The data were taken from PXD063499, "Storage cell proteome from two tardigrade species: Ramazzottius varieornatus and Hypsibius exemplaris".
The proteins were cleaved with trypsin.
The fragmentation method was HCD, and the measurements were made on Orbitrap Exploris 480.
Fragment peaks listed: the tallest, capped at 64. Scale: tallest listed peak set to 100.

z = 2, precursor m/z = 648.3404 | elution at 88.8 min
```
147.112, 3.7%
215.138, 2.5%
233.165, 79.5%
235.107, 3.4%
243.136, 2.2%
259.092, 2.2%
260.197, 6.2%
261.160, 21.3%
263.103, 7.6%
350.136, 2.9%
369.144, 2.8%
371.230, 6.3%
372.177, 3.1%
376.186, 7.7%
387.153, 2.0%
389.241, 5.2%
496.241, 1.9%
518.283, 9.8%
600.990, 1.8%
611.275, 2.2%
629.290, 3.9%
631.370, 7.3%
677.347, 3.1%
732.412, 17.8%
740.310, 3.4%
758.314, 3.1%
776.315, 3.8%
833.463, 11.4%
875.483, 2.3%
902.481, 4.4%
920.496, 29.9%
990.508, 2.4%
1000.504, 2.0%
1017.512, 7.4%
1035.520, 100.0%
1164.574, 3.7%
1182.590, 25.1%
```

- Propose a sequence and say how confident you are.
  1. LFDSTTLEELK (99%)

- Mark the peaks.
  147.112 y1; 260.197 y2; 389.241 y3; 518.283 y4; 631.370 y5; 732.412 y6; 833.463 y7; 920.496 y8; 1035.520 y9; 1182.590 y10; 261.160 b2; 376.186 b3; 371.230 y3-18; 902.481 y8-18; 1017.512 y9-18; 1164.574 y10-18; 233.165 a2; 215.138 TL internal; 235.107 FD-28 internal; 243.136 LE internal; 259.092 EE internal; 263.103 FD internal; 350.136 FDS internal; 372.177 LEE internal

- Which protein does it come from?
  Eukaryotic translation initiation factor 3 subunit I (RvY_16941-1, A0A1D1W2T6, Ramazzottius varieornatus), residues 226 to 236.

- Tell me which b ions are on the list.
  b2 and b3.